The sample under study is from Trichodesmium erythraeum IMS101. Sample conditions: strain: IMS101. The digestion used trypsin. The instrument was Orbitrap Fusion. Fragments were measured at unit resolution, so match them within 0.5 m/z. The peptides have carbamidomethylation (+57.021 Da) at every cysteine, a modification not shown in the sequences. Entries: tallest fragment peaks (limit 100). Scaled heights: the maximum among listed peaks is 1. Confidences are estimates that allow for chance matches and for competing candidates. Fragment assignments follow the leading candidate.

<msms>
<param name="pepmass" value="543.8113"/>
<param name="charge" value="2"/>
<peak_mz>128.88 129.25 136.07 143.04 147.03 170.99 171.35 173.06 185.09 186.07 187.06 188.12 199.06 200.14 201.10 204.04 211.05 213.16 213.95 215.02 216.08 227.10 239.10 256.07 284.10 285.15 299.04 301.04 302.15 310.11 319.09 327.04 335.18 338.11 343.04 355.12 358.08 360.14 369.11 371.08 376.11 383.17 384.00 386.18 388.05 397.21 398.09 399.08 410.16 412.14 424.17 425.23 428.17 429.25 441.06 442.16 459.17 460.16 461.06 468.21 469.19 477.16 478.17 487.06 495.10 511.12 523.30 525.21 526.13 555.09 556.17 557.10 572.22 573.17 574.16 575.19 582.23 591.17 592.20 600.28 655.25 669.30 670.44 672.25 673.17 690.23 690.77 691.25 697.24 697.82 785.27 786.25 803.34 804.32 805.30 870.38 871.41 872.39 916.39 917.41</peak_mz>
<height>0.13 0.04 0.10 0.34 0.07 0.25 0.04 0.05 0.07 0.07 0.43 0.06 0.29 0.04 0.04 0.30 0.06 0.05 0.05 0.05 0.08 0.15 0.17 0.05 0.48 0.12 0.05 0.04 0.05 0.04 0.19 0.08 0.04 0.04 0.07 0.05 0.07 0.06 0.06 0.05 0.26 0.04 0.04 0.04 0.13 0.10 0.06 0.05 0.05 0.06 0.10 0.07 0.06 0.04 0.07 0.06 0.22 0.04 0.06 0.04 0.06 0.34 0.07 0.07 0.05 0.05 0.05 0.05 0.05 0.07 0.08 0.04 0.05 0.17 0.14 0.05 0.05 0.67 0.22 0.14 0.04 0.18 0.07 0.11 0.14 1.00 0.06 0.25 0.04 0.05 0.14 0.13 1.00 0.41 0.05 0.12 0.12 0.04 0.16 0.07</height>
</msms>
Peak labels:
ion	m/z
y1	147.03
y2	204.04
y3	319.09
y4	376.11
y5	477.16
y5++	239.10
y6	591.17
y7	690.23
y8	803.34
y9	916.39
b2	170.99
b3	284.10
b4	397.21
y2-H2O	186.07
y2-NH3	187.06
y3-H2O	301.04
y4-H2O	358.08
y6-H2O	573.17
y7-H2O	672.25
a2	143.04
a3	256.07
y5-H2O or y9++	459.17
y6 isotope	592.20
y8 isotope	804.32
y9 isotope	917.41
First choice: GLIIVNTGN(deam)GK (99%)
PTMs: deamidation on N9 | Molecular formula: C47H83N13O16 | Monoisotopic mass: 1085.6081 Da | Bond coverage: 9 of 10 | Taxon: Trichodesmium erythraeum | Observed mass: 1085.608 Da | Order not fixed by the main ion series: G1-L2